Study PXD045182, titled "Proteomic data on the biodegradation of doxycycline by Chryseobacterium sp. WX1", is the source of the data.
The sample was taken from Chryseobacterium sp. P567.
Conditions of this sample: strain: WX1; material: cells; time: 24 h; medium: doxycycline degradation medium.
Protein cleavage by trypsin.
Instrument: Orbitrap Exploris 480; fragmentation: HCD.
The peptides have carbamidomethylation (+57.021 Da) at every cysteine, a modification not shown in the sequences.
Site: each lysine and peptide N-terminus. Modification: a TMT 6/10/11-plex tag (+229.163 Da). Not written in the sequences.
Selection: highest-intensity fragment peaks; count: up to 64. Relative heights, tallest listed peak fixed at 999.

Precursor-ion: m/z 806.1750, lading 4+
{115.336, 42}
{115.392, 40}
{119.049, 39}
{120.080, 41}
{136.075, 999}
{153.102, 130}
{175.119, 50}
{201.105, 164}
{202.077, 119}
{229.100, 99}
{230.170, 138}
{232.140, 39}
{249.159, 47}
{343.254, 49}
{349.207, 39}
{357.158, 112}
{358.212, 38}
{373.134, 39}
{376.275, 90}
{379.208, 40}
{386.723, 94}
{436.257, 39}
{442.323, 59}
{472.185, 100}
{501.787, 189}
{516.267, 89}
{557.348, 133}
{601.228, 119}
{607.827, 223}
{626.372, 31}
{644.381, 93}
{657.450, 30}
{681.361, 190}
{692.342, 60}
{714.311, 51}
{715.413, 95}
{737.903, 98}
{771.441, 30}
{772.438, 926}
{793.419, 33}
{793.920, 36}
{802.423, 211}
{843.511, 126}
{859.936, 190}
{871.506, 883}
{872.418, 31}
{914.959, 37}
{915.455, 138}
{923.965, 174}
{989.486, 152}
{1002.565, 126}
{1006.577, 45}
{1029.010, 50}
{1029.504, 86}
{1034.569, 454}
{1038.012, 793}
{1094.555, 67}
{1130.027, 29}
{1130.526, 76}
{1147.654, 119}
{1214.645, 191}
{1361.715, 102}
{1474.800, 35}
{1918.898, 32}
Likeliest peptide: LVDSAGVYLPMQDEIFPDKEHFGR - high
Modified residues: only the fixed ones | Elemental formula: C141[13C]8H227N33[15N]2O42S | Theoretical neutral mass: 3220.6633 Da | Error: +2.4 ppm | Cleavages seen: 21 of 23 | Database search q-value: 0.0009 | Measured neutral mass: 3220.671 Da | Cleavage: one end was not made by the enzyme | Residues whose order the peaks leave open: P17-D18, K19-E20
Fragment annotation:
immonium Y: 136.075
b6: 772.438
b7: 871.506
y15^2: 1038.012
b8: 1034.569
y8^2: 607.827
y11^2: 802.423
y8: 1214.645
y12^2: 859.936
y9^2: 681.361
y6^2: 501.787
y13^2: 923.965
internal PM-28: 201.105
y14^2: 989.486
cleaved tag: 230.170
y13-17^2: 915.455
b3: 557.348
a7: 843.511
y6: 1002.565
b9: 1147.654
internal PMQDE: 601.228
internal PMQ: 357.158
y9: 1361.715
internal PMQD: 472.185
internal PM: 229.100
y10^2: 737.903
b5: 715.413
b4: 644.381
y4: 516.267
y15-17^2: 1029.504
y16^2: 1094.555
y15^3: 692.342
b2: 442.323
internal PMQDEI: 714.311
y1: 175.119
y15-18^2: 1029.010
b1: 343.254
a8: 1006.577
immonium F: 120.080
y3: 379.208
y2: 232.140
internal QDE: 373.134
internal IFP: 358.212
y13-18^2: 914.959
y11-18^2 isotope: 793.920
y10: 1474.800
y11-18^2: 793.419
b4-18: 626.372